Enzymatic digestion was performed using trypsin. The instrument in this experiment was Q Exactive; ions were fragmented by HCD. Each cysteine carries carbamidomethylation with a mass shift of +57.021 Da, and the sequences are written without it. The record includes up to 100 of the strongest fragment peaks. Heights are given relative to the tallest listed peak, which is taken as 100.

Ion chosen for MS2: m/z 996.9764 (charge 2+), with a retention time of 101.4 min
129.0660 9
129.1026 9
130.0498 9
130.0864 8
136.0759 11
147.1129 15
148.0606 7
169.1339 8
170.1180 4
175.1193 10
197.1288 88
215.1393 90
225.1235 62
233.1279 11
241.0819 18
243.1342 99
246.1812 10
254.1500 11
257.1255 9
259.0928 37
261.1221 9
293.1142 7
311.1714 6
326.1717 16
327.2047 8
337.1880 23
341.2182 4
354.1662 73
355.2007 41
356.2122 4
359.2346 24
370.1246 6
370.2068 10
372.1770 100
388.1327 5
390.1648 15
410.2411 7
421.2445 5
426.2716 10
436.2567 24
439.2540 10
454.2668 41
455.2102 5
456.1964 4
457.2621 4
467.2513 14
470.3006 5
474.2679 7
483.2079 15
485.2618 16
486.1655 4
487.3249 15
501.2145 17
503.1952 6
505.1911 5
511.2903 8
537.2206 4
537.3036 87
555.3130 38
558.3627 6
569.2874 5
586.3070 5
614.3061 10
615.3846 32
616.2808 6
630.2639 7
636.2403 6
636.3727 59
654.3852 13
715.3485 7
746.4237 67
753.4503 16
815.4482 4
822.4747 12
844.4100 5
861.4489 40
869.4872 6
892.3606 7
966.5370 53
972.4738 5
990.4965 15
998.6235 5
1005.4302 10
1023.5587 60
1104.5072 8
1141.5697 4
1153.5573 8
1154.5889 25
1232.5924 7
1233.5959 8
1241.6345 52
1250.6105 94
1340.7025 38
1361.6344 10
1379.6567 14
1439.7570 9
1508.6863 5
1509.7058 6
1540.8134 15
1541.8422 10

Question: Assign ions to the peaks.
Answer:
| m/z | ion |
|---|---|
| 129.0660 | internal GA |
| 129.1026 | y1-18 |
| 130.0864 | y1-17 |
| 136.0759 | immonium Y |
| 147.1129 | y1 |
| 215.1393 | a2 |
| 225.1235 | b2-18 |
| 233.1279 | internal PY-28 |
| 241.0819 | internal EE-18 |
| 243.1342 | b2 |
| 246.1812 | y2 |
| 257.1255 | internal GAQ |
| 259.0928 | internal EE |
| 261.1221 | internal PY |
| 293.1142 | internal YE |
| 341.2182 | internal QLV |
| 354.1662 | b3-18 |
| 370.2068 | internal GAQL |
| 372.1770 | b3 |
| 390.1648 | internal EPY |
| 467.2513 | b4-18 |
| 470.3006 | y4-17 |
| 485.2618 | b4 |
| 487.3249 | y4 |
| 505.1911 | internal PYEN[Deamidated] |
| 558.3627 | y5 |
| 586.3070 | a5 |
| 614.3061 | b5 |
| 615.3846 | y6 |
| 746.4237 | y7 |
| 861.4489 | y8 |
| 990.4965 | y9 |
| 1153.5573 | y10 |
| 1232.5924 | y11-18 |
| 1233.5959 | y11-18 iso1 |
| 1250.6105 | y11 |
| 1361.6344 | y12-18 |
| 1379.6567 | y12 |
| 1508.6863 | y13 |

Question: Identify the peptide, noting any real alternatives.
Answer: EIELEEPYEN[Deamidated]MGAQLVK
Reliability: 99%

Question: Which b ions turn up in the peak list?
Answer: b2, b3, b4 and b5.